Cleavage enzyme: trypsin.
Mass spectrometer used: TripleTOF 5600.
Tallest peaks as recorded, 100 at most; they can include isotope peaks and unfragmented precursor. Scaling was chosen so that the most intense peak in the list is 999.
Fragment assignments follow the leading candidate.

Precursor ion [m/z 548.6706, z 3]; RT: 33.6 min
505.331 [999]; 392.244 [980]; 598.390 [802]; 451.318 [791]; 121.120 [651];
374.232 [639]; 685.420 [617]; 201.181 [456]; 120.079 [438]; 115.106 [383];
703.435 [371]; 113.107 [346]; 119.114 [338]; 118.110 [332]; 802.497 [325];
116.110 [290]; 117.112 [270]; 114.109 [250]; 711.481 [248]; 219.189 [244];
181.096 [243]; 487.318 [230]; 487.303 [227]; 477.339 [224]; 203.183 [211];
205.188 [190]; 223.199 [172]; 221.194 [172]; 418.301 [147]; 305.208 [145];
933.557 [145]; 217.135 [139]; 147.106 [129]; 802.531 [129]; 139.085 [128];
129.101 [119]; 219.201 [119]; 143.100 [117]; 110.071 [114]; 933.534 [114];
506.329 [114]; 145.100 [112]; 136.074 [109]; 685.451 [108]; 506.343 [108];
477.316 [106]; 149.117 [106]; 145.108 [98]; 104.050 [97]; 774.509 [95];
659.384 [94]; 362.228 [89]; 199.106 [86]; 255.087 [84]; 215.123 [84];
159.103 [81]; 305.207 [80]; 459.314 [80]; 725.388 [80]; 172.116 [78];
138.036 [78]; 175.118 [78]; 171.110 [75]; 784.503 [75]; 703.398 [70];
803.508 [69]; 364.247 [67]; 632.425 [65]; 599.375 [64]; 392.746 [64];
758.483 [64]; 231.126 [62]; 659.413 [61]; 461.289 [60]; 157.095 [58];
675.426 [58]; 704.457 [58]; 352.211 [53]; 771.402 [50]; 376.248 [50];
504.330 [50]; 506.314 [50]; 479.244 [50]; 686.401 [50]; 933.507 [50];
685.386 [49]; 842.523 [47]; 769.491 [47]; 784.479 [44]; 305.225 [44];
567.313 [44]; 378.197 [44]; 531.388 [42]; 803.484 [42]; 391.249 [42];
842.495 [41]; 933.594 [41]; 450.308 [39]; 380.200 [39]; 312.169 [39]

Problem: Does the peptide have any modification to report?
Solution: Yes, the following: an iTRAQ 8-plex tag on the N-terminus and an iTRAQ 8-plex tag on K9.

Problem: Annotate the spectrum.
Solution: 104.050 = immonium M, 113.107 = tag reporter, 114.109 = tag reporter, 115.106 = tag reporter, 116.110 = tag reporter, 117.112 = tag reporter, 118.110 = tag reporter, 119.114 = tag reporter, 121.120 = tag reporter, 364.247 = a1, 392.244 = b1, 451.318 = y1, 477.339 = a2, 487.318 = b2-H2O, 505.331 = b2, 598.390 = y2, 685.420 = b4-H2O, 703.435 = b4, 711.481 = y3, 774.509 = a5, 784.479 = b5-H2O, 802.497 = b5, 803.508 = b5 isotope, 842.523 = y4, 933.534 = b6

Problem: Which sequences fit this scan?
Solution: [+304.2054]-SIPTVMIFK[+304.2054] [99%]

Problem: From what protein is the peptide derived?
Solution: Thioredoxin domain-containing protein (Ahy_A03g014668, A0A445DYH0), residues 145 to 153.

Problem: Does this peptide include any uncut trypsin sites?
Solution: None.

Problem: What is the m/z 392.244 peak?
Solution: The ion b1 accounts for m/z 392.244: the first residue (S), charge 1+.

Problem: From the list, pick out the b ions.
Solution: b1, b2, b4, b5 and b6.